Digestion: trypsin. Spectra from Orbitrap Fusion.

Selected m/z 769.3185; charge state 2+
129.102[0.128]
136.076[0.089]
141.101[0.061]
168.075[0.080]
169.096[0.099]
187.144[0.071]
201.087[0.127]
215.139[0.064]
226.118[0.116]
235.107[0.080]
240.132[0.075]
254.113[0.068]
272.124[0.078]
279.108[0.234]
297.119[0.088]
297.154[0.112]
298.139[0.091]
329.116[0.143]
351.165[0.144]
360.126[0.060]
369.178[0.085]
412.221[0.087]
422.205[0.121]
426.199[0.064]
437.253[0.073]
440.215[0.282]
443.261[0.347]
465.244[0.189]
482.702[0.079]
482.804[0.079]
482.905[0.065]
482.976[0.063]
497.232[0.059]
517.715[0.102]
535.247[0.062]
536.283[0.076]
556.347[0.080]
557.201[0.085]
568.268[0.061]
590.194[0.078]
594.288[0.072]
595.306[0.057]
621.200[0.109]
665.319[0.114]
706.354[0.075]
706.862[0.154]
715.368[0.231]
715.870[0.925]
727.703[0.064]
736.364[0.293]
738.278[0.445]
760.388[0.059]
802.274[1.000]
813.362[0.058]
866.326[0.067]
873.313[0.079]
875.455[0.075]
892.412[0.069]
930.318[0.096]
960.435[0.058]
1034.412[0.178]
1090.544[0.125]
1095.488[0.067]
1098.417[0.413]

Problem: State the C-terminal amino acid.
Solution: Y = tyrosine.

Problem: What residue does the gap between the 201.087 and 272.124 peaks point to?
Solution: Gap of 71.037 observed, consistent with residue mass 71.037 for alanine (A).

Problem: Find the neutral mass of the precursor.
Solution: The neutral mass is 1536.622 Da, from (m/z − 1.00728) × 2.

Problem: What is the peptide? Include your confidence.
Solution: EAAPAPAGAPDM(ox)GGM(ox)Y
Est. probability: 99%

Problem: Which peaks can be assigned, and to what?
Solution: 136.076 [immonium Y] | 201.087 [b2] | 226.118 [internal PAG] | 240.132 [internal AAP] | 254.113 [b3-H2O] | 272.124 [b3] | 297.154 [internal APAG] | 329.116 [y2] | 351.165 [b4-H2O] | 369.178 [b4] | 412.221 [a5] | 422.205 [b5-H2O] | 440.215 [b5] | 465.244 [internal PAPAGA] | 590.194 [y5] | 621.200 [internal PDM(ox)GGM(ox)] | 665.319 [b8] | 736.364 [b9] | 738.278 [y7-CH4SO] | 802.274 [y7] | 873.313 [y8] | 1095.488 [b12] | 1098.417 [y11]